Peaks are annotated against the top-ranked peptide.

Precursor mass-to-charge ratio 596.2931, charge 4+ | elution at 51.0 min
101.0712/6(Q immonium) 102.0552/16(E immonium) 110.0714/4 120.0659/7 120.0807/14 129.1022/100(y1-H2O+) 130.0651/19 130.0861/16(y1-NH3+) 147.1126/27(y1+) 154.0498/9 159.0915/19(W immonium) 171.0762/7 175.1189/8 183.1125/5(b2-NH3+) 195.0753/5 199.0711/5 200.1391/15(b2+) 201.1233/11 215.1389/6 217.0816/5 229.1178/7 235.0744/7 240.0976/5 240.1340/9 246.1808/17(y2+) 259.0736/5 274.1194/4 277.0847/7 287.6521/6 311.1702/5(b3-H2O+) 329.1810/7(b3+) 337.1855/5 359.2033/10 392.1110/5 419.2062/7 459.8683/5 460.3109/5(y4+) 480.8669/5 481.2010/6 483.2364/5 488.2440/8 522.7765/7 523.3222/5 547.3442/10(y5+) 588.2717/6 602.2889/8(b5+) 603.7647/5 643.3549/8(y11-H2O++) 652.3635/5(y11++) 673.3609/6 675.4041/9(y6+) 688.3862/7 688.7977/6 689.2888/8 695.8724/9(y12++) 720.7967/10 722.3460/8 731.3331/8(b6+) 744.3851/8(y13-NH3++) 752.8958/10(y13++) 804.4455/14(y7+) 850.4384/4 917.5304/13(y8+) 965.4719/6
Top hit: AKESWEM(ox)NSEEKLEQSTIVK
Assignment confidence: 0.99
Could also be: none in contention
Mods: oxidation on M7
Molecular formula: C101H164N26O38S
Calculated monoisotopic mass: 2381.1421 Da
Error: +0.5 ppm
Share of listed intensity explained: 54%
Bonds covered: 14 of 19
Species: Homo sapiens
Stretches of unproven order: A1-K2, S4-W5, E10-K12, T17-I18

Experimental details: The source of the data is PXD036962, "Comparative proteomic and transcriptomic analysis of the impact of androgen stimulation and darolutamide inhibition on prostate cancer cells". The origin of the sample is Homo sapiens. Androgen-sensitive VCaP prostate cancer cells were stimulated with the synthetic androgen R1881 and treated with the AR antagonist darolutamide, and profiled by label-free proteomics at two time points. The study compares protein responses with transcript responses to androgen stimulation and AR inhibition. Experimental condition: strain: VCaP; material: prostate cancer cell line. The proteins underwent trypsin digestion. Fragmentation by HCD; spectra measured on Q Exactive Plus.